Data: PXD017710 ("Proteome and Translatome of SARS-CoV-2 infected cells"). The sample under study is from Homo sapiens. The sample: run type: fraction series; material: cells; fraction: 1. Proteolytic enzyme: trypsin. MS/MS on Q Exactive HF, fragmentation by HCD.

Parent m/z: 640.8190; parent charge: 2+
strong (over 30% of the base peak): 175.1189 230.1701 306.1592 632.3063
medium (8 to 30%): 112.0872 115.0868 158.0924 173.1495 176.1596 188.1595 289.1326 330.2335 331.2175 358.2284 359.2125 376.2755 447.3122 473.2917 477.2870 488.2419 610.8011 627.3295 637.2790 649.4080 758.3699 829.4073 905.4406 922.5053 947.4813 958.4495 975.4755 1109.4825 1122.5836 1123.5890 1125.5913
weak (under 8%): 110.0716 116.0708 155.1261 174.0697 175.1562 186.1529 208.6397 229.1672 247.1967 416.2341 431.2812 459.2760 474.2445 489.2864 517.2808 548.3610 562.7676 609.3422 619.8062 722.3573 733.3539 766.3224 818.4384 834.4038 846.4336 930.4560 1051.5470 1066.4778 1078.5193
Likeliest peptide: [+229.1629]-EREMAEMR - 99%
Modifications: a TMT 6/10/11-plex tag on the N-terminus; Theoretical neutral mass: 1279.6216 Da; Bond coverage: 6 of 7; Source protein: Prelamin-A/C (LMNA, P02545); Location: 342-349; Species: Homo sapiens; Residues whose order the peaks leave open: M4-A5
Peak labels:
* 112.0872 = imm R-NH3
* 158.0924 = y1-NH3
* 175.1189 = y1
* 230.1701 = intact tag
* 289.1326 = y2-NH3
* 306.1592 = y2
* 331.2175 = a1
* 359.2125 = b1
* 488.2419 = b6++
* 627.3295 = b3-NH3
* 632.3063 = precursor-NH3++
* 637.2790 = y5
* 758.3699 = b4-NH3
* 766.3224 = y6
* 818.4384 = a5
* 829.4073 = b5-NH3
* 846.4336 = b5
* 947.4813 = a6
* 958.4495 = b6-NH3
* 975.4755 = b6